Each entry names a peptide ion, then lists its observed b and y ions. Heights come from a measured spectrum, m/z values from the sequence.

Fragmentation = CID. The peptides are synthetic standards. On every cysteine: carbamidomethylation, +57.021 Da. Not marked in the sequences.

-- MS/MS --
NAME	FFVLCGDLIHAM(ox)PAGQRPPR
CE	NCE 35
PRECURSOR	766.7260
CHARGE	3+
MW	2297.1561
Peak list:
'263.1664' '1' y4++;
'272.1717' '1' y2+;
'295.1441' '24' b2+;
'327.1957' '1' y5++;
'369.2245' '3' y3+;
'391.2250' '1' y7++;
'394.2125' '13' b3+;
'439.7514' '6' y8++;
'507.2966' '6' b4+;
'513.2691' '4' y9++;
'525.3256' '2' y4+;
'548.7877' '9' y10++;
'617.3171' '16' y11++;
'637.3235' '3' b11++;
'667.3272' '13' b5+;
'673.8591' '8' y12++;
'710.4056' '7' y6+;
'710.8412' '7' b12++;
'724.3487' '7' b6+;
'781.4427' '2' y7+;
'787.9146' '3' y14++;
'794.8862' '1' b14++;
'816.4254' '51' y15++;
'823.3969' '2' b15++;
'839.3756' '3' b7+;
'878.4955' '2' y8+;
'896.4407' '88' y16++;
'952.9827' '100' y17++;
'965.4767' '17' b17++;
'1002.5169' '71' y18++;
'1014.0031' '1' b18++;
'1025.5309' '1' y9+;
'1062.5295' '2' b19++;
'1065.5438' '4' b9+;
'1076.0511' '5' y19++;
'1096.5680' '1' y10+;
'1202.6027' '2' b10+;
'1233.6270' '1' y11+;
'1273.6398' '1' b11+;
'1346.7111' '1' y12+;
'1773.8451' '1' b16+

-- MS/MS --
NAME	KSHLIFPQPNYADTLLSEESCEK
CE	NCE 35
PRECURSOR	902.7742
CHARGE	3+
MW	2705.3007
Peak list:
'262.1127' '1' y4++;
'276.1554' '3' y2+;
'290.1843' '2' b5++;
'353.1932' '1' b3+;
'391.1553' '2' y6++;
'412.2449' '2' b7++;
'436.1860' '11' y3+;
'466.2773' '3' b4+;
'476.2742' '3' b8++;
'491.2133' '2' y8++;
'523.2181' '17' y4+;
'579.3613' '17' b5+;
'598.2792' '2' y10++;
'652.2607' '14' y5+;
'663.3537' '19' b11++;
'691.3112' '2' y12++;
'698.8723' '34' b12++;
'726.4297' '18' b6+;
'756.3857' '24' b13++;
'772.8429' '10' y13++;
'781.3033' '28' y6+;
'806.9095' '25' b14++;
'823.4825' '7' b7+;
'863.4516' '100' b15++;
'868.3353' '66' y7+;
'878.3907' '38' y15++;
'919.9936' '84' b16++;
'942.4200' '1' y16++;
'951.5411' '16' b8+;
'963.5096' '36' b17++;
'981.4194' '49' y8+;
'990.9464' '12' y17++;
'1028.0309' '21' b18++;
'1064.4806' '29' y18++;
'1092.5522' '27' b19++;
'1094.5034' '11' y9+;
'1136.0682' '8' b20++;
'1162.6367' '9' b10+;
'1177.5647' '3' y20++;
'1195.5511' '10' y10+;
'1246.0941' '2' y21++;
'1280.6049' '7' b22++;
'1289.6101' '3' y22++;
'1310.5780' '11' y11+;
'1325.7001' '3' b11+;
'1381.6151' '7' y12+;
'1396.7372' '2' b12+;
'1511.7642' '3' b13+;
'1544.6785' '1' y13+;
'1612.8118' '1' b14+;
'1658.7214' '2' y14+;
'1725.8959' '1' b15+;
'1755.7742' '1' y15+;
'1838.9800' '1' b16+

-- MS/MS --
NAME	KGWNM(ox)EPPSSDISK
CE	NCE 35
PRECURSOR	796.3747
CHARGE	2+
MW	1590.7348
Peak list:
'234.1448' '9' y2+;
'347.2289' '11' y3+;
'367.1900' '5' y7++;
'372.2030' '5' b3+;
'430.1920' '2' b7++;
'462.2558' '5' y4+;
'480.2376' '2' y9++;
'486.2459' '7' b4+;
'522.2344' '3' b9++;
'549.2878' '8' y5+;
'623.2639' '7' b11++;
'633.2814' '9' b5+;
'636.3199' '8' y6+;
'679.8059' '5' b12++;
'703.8165' '9' y12++;
'723.3219' '27' b13++;
'732.3272' '53' y13++;
'733.3727' '13' y7+;
'762.3239' '58' b6+;
'830.4254' '100' y8+;
'859.3767' '8' b7+;
'956.4294' '1' b8+;
'959.4680' '9' y9+;
'1043.4615' '4' b9+;
'1106.5034' '18' y10+;
'1130.4935' '11' b10+;
'1220.5464' '8' y11+;
'1245.5205' '23' b11+;
'1358.6045' '18' b12+;
'1406.6256' '1' y12+;
'1445.6366' '12' b13+;
'1463.6471' '7' y13+

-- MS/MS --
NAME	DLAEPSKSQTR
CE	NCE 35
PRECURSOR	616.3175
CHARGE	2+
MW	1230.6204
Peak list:
'175.1190' '1' y1+;
'229.1183' '15' b2+;
'276.1666' '1' y2+;
'300.1554' '14' b3+;
'310.1797' '1' y5++;
'353.6957' '1' y6++;
'371.1925' '1' b7++;
'402.2221' '30' y7++;
'404.2252' '2' y3+;
'429.1980' '7' b4+;
'466.7434' '5' y8++;
'491.2572' '12' y4+;
'502.2620' '20' y9++;
'526.2507' '1' b5+;
'529.2617' '1' b10++;
'558.8040' '31' y10++;
'619.3522' '1' y5+;
'706.3842' '5' y6+;
'741.3777' '1' b7+;
'803.4370' '100' y7+;
'828.4098' '1' b8+;
'932.4796' '8' y8+;
'956.4683' '1' b9+;
'1003.5167' '5' y9+;
'1057.5160' '1' b10+

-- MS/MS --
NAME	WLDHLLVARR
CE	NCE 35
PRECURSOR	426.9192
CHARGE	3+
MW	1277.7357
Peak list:
'166.1137' '1' y2++;
'175.1190' '2' y1+;
'201.6322' '1' y3++;
'251.1664' '2' y4++;
'300.1707' '6' b2+;
'307.7085' '2' y5++;
'331.2201' '1' y2+;
'333.1739' '1' b5++;
'364.2505' '2' y6++;
'389.7159' '1' b6++;
'402.2572' '2' y3+;
'415.1976' '8' b3+;
'432.7800' '15' y7++;
'439.2502' '1' b7++;
'474.7687' '1' b8++;
'490.2934' '100' y8++;
'501.3256' '1' y4+;
'546.8354' '52' y9++;
'552.2565' '2' b4+;
'552.8193' '4' b9++;
'614.4097' '1' y5+;
'665.3406' '1' b5+;
'727.4937' '1' y6+;
'778.4246' '1' b6+;
'877.4930' '1' b7+;
'948.5302' '1' b8+

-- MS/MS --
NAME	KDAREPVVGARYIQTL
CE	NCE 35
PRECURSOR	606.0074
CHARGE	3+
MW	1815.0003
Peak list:
'233.1496' '9' y2+;
'236.1373' '1' b4++;
'244.1292' '1' b2+;
'300.6586' '1' b5++;
'349.1850' '1' b6++;
'361.2082' '2' y3+;
'397.2320' '1' y6++;
'398.7192' '11' b7++;
'448.2534' '15' b8++;
'461.2613' '1' y8++;
'471.2674' '1' b4+;
'474.2922' '1' y4+;
'476.7642' '3' b9++;
'510.7955' '1' y9++;
'512.2827' '3' b10++;
'560.3297' '1' y10++;
'590.3333' '6' b11++;
'600.3100' '5' b5+;
'637.3555' '1' y5+;
'671.8649' '6' b12++;
'697.3628' '1' b6+;
'728.4070' '42' b13++;
'786.9465' '9' y14++;
'792.4363' '100' b14++;
'793.4567' '21' y6+;
'796.4312' '4' b7+;
'842.9601' '25' b15++;
'844.4600' '44' y15++;
'864.4938' '1' y7+;
'895.4996' '1' b8+;
'921.5153' '9' y8+;
'952.5211' '1' b9+;
'1020.5837' '3' y9+;
'1023.5582' '1' b10+;
'1119.6521' '1' y10+;
'1216.7048' '1' y11+

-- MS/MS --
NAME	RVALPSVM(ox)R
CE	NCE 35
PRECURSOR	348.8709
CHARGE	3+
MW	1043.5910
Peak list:
'161.5808' '1' y2++;
'164.1106' '1' b3++;
'175.1190' '6' y1+;
'211.1150' '3' y3++;
'220.6526' '5' b4++;
'254.6310' '1' y4++;
'256.1768' '1' b2+;
'269.1790' '6' b5++;
'303.1574' '58' y5++;
'312.6950' '11' b6++;
'322.1544' '13' y2+;
'327.2139' '28' b3+;
'359.6995' '1' y6++;
'362.2292' '7' b7++;
'395.2180' '5' y7++;
'421.2228' '15' y3+;
'435.7469' '3' b8++;
'440.2980' '100' b4+;
'444.7522' '1' y8++;
'508.2548' '21' y4+;
'537.3508' '1' b5+;
'605.3076' '16' y5+;
'624.3828' '3' b6+;
'718.3916' '1' y6+;
'723.4512' '1' b7+